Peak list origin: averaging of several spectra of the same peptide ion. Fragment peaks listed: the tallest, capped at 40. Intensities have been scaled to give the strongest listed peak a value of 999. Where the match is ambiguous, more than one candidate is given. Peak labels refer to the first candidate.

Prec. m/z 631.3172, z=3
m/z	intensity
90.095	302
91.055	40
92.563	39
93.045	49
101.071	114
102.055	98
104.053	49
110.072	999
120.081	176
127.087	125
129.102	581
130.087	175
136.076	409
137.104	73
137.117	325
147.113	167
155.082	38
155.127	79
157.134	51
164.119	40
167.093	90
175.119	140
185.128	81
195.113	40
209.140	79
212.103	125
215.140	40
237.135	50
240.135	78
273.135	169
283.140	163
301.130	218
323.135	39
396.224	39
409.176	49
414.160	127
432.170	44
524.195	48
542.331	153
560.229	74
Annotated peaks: imm Q 101.071; imm E 102.055; imm M 104.053; imm H 110.072; y1-H2O 129.102; y1-NH3 130.087; imm Y 136.076; y1 147.113; int(AI-CO) 157.134; int(AI) 185.128; int(PN) 212.103; a2 273.135; int(PNA) 283.140; b2 301.130; int(PNAI) 396.224; b3-H2O 414.160; b3 432.170; y5 542.331; b4 560.229
Call: HYMQKEIYEQPNAIK (good)
Chemical formula: C85H130N22O25S | Monoisotopic mass: 1890.9298 Da | Intensity explained: 66% | Cleavages seen: 5 of 14 | Species: Escherichia coli | Order taken from the database: H1-Y2, K5-Q10, P11-I14

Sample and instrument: Derived from Escherichia coli. How were the ions fragmented? By HCD.